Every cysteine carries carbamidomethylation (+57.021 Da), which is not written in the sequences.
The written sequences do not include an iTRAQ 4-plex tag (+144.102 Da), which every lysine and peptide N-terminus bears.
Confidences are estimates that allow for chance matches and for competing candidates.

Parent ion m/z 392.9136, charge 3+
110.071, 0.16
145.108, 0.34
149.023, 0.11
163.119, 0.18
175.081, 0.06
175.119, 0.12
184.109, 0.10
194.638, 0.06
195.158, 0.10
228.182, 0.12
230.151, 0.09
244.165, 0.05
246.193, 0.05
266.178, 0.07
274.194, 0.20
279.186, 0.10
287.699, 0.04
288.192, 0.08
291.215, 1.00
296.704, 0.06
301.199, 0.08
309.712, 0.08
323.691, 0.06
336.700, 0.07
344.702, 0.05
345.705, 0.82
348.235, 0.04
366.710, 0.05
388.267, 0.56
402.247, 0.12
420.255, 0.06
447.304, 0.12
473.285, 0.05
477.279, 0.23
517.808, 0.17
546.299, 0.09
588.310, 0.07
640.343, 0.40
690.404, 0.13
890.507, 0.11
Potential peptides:
1. KGTDVPK, fairly high
Mods: only the fixed ones
Elemental formula: C44[13C]9H93N12[15N]3O14
Calculated monoisotopic mass: 1175.7239 Da
Mass error: -4.2 ppm
Cleavages seen: 4 of 6
Species: Mus musculus
Observed mass: 1175.719 Da
Order not fixed by the main ion series: K1-T3
Fragment matches: 291.22 (y1), 345.71 (b4++), 388.27 (y2), 145.11 (tag ion), 690.40 (b4), 279.19 (b3-H2O++), 288.19 (b3++), 336.70 (b4-H2O++), 194.64 (y2++)

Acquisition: The sample analysed here came from Mus musculus. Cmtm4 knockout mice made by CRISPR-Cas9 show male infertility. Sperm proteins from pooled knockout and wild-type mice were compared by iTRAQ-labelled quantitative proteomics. Conditions of this sample: material: sperm; itraq mix: Cmtm4 knockout and wild type. Protein digestion was performed with trypsin. The instrument used was Q Exactive.